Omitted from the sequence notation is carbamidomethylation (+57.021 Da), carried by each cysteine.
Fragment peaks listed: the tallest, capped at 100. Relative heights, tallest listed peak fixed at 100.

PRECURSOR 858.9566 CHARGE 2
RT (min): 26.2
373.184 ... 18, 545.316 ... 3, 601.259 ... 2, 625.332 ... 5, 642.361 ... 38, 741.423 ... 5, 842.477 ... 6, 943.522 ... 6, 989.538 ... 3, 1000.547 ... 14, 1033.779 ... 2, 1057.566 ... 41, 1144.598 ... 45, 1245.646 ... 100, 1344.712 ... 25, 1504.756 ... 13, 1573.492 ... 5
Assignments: 642.361 y5 | 741.423 y6 +V | 842.477 y7 +T | 943.522 y8 +T | 1000.547 y9 +G | 1057.566 y10 +G | 1144.598 y11 +S | 1245.646 y12 +T | 1344.712 y13 +V | 1504.756 y14 +C | 625.332 y5-NH3
Possible sequences:
* IVCVTSGGTTVPLEQR, probability 0.99
Modifications: only the fixed ones
Chemical formula: C72H125N21O25S
Calculated mass: 1715.8876 Da
Mass error: +6.4 ppm
Explained intensity: 90%
Bond coverage: 10 of 15
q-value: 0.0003
Precursor neutral mass: 1715.899 Da
Order not shown by the fragments: I1-V2, P12-R16

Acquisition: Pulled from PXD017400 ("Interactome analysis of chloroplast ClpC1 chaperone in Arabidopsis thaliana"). Sampled organism(s): Arabidopsis thaliana. The protease used was trypsin. MS/MS acquired on Q Exactive.